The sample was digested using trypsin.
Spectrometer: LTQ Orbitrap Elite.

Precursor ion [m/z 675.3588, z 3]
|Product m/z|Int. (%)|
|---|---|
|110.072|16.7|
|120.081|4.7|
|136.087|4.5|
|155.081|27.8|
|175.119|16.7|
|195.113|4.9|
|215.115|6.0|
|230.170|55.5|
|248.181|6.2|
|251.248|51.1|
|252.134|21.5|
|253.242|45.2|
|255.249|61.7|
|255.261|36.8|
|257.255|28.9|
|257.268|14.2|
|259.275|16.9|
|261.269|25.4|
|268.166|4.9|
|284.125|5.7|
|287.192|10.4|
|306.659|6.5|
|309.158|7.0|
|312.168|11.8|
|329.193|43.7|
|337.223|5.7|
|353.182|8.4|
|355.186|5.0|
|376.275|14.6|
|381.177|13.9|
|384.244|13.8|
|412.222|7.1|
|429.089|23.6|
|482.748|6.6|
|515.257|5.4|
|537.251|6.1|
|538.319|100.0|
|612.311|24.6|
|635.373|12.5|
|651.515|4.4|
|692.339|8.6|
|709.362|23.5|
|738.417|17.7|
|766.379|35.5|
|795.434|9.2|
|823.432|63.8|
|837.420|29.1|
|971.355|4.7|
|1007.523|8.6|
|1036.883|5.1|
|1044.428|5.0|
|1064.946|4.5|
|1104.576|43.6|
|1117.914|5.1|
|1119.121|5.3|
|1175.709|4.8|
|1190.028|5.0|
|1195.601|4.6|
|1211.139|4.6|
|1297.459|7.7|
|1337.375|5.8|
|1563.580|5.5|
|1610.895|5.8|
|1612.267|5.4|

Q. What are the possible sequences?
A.
- [TMT6plex]-GPPGPMGPPGLAGPPGEPGR 99%

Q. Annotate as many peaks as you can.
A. y1 (175.119) | y3 (329.193) | y5 (515.257) | y6 (612.311) | y6²⁺ (306.659) | y7 (709.362) | y7²⁺ (355.186) | y8 (766.379) | y9 (837.420) | y11 (1007.523) | y12 (1104.576) | b1 (287.192) | b2 (384.244) | b4 (538.319) | b5 (635.373) | b7 (823.432) | y2-NH3 (215.115) | y3-NH3 (312.168) | y7-NH3 (692.339) | a7 (795.434) | int. PG (155.081) | int. PP (195.113) | int. PPG (252.134) | int. PGL (268.166) | int. PGE (284.125) | int. GPPG (309.158) | int. PPGE (381.177) | int. PPGPMG (537.251) | whole tag (230.170)

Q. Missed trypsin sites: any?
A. None were missed.

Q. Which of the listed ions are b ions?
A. b1, b2, b4, b5 and b7.